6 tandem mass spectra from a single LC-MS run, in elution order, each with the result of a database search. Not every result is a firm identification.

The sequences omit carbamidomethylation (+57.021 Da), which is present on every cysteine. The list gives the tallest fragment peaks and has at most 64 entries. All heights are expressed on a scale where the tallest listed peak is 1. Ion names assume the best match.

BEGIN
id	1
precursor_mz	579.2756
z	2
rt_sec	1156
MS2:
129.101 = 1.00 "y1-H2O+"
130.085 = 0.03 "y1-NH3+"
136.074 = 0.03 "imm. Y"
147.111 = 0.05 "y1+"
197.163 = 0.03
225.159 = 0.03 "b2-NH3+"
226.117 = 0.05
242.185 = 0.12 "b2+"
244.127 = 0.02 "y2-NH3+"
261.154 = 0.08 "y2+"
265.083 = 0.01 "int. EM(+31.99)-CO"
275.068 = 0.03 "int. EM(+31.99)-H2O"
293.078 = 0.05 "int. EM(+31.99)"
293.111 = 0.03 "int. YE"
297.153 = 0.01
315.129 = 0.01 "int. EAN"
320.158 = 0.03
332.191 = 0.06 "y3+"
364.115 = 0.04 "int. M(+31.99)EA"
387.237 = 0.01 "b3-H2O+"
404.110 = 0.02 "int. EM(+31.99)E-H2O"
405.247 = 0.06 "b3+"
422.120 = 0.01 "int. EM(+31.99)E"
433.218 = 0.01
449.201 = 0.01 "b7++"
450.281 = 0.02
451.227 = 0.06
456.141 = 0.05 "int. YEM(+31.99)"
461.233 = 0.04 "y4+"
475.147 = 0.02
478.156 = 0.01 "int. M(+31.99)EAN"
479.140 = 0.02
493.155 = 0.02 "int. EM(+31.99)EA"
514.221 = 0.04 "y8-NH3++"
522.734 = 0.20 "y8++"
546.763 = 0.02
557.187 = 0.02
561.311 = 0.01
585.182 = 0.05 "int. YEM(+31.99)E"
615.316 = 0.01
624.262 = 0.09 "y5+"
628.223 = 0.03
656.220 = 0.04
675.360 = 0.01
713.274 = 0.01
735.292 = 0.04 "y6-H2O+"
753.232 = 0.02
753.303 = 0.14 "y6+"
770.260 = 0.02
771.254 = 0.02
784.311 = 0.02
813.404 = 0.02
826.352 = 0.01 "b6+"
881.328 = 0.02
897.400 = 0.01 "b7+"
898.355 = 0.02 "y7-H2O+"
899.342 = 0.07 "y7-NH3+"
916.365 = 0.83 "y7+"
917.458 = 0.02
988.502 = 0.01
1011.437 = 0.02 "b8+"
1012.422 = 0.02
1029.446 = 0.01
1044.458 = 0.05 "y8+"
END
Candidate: LKYEM(+31.99)EANK
Probability: 0.90
From protein: Periplasmic chaperone PpiD (Fjoh_1415, A5FK18)
Taxon: Flavobacterium johnsoniae
Observed mass: 1156.537 Da

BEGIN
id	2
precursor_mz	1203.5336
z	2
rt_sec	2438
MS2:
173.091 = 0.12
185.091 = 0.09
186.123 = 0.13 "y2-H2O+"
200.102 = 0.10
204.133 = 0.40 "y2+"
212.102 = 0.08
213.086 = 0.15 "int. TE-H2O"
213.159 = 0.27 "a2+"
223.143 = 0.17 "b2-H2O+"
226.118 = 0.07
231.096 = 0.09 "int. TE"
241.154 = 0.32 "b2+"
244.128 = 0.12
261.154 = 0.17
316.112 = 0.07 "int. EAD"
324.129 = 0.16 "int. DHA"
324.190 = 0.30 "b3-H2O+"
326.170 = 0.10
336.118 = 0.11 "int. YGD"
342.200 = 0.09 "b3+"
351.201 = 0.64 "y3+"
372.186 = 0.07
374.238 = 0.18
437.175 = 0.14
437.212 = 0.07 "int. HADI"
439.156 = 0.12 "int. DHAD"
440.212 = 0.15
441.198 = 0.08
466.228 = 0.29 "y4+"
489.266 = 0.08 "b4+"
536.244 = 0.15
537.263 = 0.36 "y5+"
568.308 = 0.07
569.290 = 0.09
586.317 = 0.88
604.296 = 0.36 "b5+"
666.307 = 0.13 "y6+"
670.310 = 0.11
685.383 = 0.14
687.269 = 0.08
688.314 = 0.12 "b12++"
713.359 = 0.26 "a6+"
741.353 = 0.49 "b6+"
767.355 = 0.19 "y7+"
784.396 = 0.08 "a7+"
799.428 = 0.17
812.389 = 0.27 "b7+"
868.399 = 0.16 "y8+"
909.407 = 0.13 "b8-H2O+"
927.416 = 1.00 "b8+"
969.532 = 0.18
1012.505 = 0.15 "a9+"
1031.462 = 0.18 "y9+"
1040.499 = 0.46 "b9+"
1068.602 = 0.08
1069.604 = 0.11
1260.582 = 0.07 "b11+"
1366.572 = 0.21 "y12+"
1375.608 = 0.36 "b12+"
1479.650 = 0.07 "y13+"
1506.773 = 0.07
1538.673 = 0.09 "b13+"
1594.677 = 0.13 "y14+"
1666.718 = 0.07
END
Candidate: (+26.02)-ITTFDHADIYGDYTTEADFGK
Probability: 0.90
From protein: Aldo/keto reductase (Fjoh_0714, A5FM22)
Taxon: Flavobacterium johnsoniae
Observed mass: 2405.053 Da

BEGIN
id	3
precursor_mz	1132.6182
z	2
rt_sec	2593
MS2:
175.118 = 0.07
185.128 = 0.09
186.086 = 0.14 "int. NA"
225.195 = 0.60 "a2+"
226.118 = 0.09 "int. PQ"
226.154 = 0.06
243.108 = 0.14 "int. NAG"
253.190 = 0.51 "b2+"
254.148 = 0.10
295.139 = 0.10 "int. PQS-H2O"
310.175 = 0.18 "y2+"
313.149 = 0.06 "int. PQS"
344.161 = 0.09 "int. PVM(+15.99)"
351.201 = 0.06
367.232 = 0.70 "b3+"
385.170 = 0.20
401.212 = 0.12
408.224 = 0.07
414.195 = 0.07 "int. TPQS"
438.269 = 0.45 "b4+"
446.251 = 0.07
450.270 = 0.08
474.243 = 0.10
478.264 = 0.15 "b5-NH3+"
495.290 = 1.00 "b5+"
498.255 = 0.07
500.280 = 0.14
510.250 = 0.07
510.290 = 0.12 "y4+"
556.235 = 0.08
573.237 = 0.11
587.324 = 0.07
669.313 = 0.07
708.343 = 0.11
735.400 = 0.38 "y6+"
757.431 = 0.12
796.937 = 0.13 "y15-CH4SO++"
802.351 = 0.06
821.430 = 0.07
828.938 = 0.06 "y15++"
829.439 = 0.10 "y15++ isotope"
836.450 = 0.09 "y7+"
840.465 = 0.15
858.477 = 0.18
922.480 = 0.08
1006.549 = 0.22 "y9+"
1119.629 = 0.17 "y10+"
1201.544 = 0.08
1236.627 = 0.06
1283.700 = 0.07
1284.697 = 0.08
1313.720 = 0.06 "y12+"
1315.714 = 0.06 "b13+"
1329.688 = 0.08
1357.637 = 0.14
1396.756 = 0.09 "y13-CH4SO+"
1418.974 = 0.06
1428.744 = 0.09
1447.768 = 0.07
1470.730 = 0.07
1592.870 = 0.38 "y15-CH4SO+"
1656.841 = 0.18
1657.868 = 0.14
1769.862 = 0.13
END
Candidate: (+26.02)-ILNAGIPVM(+15.99)GHLGLTPQSIYK
Probability: 0.85
Lower-ranked matches: something unlisted, probability 0.15
From protein: 3-methyl-2-oxobutanoate hydroxymethyltransferase (panB, A5FAQ5)
Taxon: Flavobacterium johnsoniae
Observed mass: 2263.222 Da

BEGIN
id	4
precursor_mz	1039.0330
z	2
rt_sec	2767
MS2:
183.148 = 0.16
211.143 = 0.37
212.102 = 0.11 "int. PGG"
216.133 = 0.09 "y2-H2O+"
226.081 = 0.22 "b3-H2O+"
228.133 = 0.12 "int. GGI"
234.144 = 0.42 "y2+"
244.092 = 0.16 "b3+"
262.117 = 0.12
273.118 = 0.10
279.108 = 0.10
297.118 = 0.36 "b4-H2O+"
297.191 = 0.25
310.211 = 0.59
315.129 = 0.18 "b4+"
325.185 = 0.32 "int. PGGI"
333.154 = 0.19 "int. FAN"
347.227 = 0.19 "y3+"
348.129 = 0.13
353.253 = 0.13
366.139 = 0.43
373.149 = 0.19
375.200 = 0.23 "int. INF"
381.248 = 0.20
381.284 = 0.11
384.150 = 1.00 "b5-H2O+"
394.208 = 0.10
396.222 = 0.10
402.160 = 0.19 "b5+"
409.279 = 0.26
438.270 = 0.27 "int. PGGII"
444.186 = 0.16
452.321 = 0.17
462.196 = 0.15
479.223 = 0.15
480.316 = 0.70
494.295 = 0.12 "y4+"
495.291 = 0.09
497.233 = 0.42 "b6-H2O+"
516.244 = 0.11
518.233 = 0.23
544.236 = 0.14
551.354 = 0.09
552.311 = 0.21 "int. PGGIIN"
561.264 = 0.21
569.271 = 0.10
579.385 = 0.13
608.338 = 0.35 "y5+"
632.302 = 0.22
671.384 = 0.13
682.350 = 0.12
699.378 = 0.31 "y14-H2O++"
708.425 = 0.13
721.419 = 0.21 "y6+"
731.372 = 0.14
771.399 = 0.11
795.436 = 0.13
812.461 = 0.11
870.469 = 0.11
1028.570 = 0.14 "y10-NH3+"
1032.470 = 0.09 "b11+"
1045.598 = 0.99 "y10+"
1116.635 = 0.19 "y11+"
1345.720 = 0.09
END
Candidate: (+42.01)-GGSASIFANNAPGGIINFISK
Probability: 0.90
From protein: TonB-dependent receptor (Fjoh_1260, A5FKG9)
Taxon: Flavobacterium johnsoniae
Observed mass: 2076.051 Da

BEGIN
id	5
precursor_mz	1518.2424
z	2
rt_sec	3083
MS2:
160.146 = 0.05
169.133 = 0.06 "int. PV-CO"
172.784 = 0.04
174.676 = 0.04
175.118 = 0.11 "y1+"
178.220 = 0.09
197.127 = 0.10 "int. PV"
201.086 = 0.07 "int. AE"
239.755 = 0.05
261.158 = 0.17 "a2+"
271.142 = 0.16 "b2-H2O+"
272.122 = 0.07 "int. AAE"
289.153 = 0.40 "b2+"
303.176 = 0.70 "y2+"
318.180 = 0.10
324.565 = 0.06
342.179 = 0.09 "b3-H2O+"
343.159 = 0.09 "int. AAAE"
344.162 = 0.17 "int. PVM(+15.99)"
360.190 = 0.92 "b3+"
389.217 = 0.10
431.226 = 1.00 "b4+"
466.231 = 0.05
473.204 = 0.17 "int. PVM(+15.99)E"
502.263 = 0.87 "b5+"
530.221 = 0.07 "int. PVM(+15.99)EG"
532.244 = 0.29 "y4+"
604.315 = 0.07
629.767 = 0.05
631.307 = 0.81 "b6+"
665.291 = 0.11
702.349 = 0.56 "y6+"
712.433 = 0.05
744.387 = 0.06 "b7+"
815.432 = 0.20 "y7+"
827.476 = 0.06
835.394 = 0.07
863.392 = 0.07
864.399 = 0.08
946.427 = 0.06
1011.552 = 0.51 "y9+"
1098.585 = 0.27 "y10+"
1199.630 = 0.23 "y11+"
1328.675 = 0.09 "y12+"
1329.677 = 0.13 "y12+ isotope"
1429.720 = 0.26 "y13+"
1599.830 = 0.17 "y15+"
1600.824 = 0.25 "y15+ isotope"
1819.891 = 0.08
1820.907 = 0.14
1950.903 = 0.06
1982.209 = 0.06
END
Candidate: (+42.01)-VFAAAEIPVM(+15.99)EGYGLTETSPVIAVNDQR
Probability: 0.85
Lower-ranked matches: something unlisted, probability 0.15
From protein: AMP-dependent synthetase and ligase (Fjoh_4728, A5FAN8)
Taxon: Flavobacterium johnsoniae
Observed mass: 3034.470 Da

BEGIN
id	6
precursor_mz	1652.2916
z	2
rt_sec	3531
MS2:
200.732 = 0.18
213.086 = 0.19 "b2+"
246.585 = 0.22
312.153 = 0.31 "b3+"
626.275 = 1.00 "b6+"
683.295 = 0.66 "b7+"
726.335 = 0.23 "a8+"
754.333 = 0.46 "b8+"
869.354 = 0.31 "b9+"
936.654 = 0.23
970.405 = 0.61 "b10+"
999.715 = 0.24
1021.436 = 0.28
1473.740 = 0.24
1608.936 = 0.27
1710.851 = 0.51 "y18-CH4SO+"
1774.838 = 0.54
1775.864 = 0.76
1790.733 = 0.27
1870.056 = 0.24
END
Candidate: (+26.02)-DAVDQAGADTSIIFVPPAFAADAIM(+15.99)EAADAGIK
Probability: 0.40
Lower-ranked matches: something unlisted, probability 0.60
Observed mass: 3302.569 Da

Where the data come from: Sample: Flavobacterium johnsoniae UW101. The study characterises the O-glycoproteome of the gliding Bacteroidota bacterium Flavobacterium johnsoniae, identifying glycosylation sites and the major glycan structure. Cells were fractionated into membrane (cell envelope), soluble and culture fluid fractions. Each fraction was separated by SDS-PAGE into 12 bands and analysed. Sample details: strain: UW101; material: soluble fraction; extract: SDS-PAGE gel bands, trypsin digest. Peptides were produced with trypsin as the protease. The instrument in this experiment was Orbitrap Fusion Lumos.